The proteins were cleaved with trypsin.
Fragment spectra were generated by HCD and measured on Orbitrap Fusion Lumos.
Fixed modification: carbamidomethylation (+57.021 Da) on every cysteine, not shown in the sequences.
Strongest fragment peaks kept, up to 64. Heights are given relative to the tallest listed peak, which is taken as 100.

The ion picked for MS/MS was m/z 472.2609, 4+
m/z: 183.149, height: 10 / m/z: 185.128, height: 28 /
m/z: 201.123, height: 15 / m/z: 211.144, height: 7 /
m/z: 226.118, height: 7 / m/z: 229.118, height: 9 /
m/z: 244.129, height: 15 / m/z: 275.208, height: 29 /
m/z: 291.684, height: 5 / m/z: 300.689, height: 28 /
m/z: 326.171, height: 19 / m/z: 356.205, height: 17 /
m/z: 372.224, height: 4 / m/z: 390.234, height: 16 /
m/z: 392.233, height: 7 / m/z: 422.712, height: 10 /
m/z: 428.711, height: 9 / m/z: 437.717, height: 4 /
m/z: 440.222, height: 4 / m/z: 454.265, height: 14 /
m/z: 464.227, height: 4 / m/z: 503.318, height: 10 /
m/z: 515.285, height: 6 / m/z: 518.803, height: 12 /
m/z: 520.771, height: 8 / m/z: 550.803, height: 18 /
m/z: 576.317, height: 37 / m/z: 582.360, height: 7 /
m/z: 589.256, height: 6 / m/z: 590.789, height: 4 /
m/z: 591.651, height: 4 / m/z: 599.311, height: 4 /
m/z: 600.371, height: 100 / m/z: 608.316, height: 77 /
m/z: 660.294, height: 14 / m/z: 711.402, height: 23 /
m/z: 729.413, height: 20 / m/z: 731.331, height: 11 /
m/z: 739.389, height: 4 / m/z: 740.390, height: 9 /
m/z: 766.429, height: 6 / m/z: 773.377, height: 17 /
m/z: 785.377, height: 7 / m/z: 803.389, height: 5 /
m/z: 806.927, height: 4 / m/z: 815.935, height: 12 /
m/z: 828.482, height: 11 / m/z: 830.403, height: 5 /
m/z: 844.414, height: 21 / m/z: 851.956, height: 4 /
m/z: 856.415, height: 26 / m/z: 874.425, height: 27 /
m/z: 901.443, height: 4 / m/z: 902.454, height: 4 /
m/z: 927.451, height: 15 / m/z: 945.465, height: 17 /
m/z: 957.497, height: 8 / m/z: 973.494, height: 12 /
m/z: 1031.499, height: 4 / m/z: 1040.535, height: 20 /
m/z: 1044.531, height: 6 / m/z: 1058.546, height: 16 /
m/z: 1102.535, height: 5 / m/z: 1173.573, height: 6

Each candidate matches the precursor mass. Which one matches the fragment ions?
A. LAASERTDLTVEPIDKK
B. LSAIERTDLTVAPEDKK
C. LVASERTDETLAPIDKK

Answer: A
The counts of b and y ions that match are 15 for A, 5 for B and 8 for C.

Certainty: 0.99
Labelled peaks:
600.371 → y5+
275.208 → y2+
185.128 → b2+
300.689 → y5++
711.402 → y6-H2O+
844.414 → b8+
729.413 → y6+
1040.535 → b10-H2O+
326.171 → internal VEP
356.205 → y6-H2O++
1058.546 → b10+
390.234 → y3+
244.129 → internal DK
201.123 → internal TV
454.265 → internal PIDK
815.935 → y14++
828.482 → y7+
503.318 → y4+
422.712 → b8++
183.149 → internal PI-CO
229.118 → internal DL
740.390 → b14-NH3++
520.771 → b10-H2O++
957.497 → b9+
582.360 → y5-H2O+
211.144 → internal PI
515.285 → y13+++
291.684 → y5-H2O++
372.224 → y3-H2O+
806.927 → y14-H2O++
591.651 → y16+++